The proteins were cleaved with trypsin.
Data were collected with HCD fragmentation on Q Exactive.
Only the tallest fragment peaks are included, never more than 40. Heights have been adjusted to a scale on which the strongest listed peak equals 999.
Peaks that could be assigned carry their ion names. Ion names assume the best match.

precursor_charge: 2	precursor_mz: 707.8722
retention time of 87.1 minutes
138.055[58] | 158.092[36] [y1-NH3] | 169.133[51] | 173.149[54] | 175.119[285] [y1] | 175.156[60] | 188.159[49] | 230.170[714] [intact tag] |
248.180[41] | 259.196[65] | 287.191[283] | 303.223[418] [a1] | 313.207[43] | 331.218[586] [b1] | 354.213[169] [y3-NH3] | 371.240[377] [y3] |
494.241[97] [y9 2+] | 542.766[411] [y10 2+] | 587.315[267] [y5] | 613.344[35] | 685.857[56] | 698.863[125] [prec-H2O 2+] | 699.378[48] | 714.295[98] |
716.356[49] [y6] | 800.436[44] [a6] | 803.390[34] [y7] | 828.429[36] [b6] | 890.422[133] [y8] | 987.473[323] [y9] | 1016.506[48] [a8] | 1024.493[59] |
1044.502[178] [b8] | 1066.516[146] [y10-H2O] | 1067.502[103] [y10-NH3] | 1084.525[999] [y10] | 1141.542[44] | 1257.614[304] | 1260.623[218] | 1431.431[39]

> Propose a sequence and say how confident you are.
[+229.1629]-TPPSSESEPVR (0.99)

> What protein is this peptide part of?
Hematopoietic lineage cell-specific protein (HCLS1, P14317), residues 308 to 318.

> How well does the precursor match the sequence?
The computed m/z is 707.8724; the error is therefore -0.3 ppm.

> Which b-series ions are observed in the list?
b1, b6 and b8.

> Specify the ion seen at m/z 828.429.
m/z: 828.429 | Ion: b6 | Description: the first 6 residues (TPPSSE), charge 1+